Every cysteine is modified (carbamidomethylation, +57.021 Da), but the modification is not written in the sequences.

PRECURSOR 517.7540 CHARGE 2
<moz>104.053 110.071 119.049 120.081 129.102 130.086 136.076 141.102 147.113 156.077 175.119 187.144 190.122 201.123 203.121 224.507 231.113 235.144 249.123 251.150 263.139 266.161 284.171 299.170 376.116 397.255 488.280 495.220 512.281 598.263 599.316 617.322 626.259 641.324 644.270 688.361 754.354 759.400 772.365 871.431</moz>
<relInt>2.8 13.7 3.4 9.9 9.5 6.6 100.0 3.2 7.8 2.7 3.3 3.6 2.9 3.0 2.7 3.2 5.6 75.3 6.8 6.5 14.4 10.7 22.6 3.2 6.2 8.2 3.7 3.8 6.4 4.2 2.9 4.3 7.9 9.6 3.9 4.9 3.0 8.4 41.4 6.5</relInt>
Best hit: YVMEDIHK
Assignment confidence: very strong, 99%
Close rivals: nothing close
Theoretical neutral mass: 1033.4903 Da
Backbone bonds with an ion: 7 of 7
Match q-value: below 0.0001
Residues the ladder does not order: none
Ion assignments: imm. Y at 136.076, a2 at 235.144, y6 at 772.365, y2 at 284.171, b2 at 263.139, imm. H at 110.071, y2-H2O at 266.161, y5 at 641.324, y1-H2O at 129.102, y3 at 397.255, y1 at 147.113, y1-NH3 at 130.086, IH internal at 251.150, y7 at 871.431, y4 at 512.281, MED internal at 376.116, EDIH internal at 495.220, y6-H2O at 754.354, imm. M at 104.053

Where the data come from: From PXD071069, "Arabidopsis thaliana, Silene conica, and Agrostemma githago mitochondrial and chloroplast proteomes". Proteins were cut into peptides with trypsin. Instrument: Q Exactive HF; fragmentation: HCD.